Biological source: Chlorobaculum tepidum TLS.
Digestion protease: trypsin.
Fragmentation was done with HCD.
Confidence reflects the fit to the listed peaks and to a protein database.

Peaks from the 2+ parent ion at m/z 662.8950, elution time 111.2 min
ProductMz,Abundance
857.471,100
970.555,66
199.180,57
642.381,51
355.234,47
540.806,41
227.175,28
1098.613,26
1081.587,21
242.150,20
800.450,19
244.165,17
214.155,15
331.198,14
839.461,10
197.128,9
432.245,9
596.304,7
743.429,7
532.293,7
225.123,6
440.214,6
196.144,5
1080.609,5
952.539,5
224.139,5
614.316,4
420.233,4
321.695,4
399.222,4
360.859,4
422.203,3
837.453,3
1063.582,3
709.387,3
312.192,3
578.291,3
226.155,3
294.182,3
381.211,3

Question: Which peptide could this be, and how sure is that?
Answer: IIQLGGTPLTSPK
Est. probability: 99%
Close rivals: n/a

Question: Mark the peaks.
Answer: 199.180: a2 | 214.155: IQ-28 internal | 226.155: y2-18 | 227.175: b2 | 242.150: IQ internal | 244.165: y2 | 294.182: TPL-18 internal | 312.192: TPL internal | 321.695: y6^2 | 331.198: y3 | 355.234: b3 | 399.222: PLTS internal | 420.233: y9-18^2 | 432.245: y4 | 540.806: y11-18^2 | 642.381: y6 | 743.429: y7 | 800.450: y8 | 839.461: y9-18 | 857.471: y9 | 952.539: y10-18 | 970.555: y10 | 1080.609: y11-18 | 1081.587: y11-17 | 1098.613: y11

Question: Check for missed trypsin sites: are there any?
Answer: No.

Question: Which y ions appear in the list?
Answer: y2, y3, y4, y6, y7, y8, y9, y10 and y11.